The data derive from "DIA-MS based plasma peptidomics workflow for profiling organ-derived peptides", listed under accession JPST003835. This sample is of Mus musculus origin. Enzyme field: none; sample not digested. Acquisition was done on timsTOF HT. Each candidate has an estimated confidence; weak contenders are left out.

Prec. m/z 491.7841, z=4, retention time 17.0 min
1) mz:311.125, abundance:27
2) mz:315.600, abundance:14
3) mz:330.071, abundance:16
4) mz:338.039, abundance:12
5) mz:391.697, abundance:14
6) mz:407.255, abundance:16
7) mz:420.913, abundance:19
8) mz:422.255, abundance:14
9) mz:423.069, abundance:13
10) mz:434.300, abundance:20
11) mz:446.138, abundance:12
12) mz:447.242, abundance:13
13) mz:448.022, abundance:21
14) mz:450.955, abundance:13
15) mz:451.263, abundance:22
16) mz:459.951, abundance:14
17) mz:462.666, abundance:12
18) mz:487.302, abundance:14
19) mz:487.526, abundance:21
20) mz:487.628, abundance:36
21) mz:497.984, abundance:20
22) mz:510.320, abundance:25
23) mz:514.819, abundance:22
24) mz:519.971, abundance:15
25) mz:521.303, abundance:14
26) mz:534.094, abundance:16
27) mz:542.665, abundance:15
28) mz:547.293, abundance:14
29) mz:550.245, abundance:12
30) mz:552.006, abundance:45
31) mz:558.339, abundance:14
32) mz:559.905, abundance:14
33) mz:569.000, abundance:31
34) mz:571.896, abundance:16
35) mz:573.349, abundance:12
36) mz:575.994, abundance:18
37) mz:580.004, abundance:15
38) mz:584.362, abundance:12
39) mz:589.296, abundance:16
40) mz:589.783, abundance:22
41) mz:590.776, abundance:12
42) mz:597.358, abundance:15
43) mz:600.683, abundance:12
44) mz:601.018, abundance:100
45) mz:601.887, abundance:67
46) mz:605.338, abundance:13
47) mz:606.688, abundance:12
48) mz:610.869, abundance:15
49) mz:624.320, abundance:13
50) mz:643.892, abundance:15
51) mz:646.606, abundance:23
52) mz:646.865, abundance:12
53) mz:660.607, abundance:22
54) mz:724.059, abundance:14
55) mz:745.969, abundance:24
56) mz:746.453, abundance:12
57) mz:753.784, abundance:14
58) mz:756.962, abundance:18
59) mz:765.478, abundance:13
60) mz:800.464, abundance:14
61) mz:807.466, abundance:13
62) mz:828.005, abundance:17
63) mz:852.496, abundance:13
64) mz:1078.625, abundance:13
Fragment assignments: 311.125 [y2], 487.302 [y8-18(2+)], 487.526 [precursor-17(4+)], 601.018 [y16(3+)], 852.496 [y15(2+)], 1078.625 [y9]
Best match: YPANKKSPSGKLRLLYE, 90%
PTMs: none
Monoisotopic mass: 1963.0891 Da
Mass error: +9.3 ppm
Cleavages seen: 4 of 16
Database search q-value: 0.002
Taxon: Mus musculus
Order not shown by the fragments: A3-P8, S9-L15, Y16-E17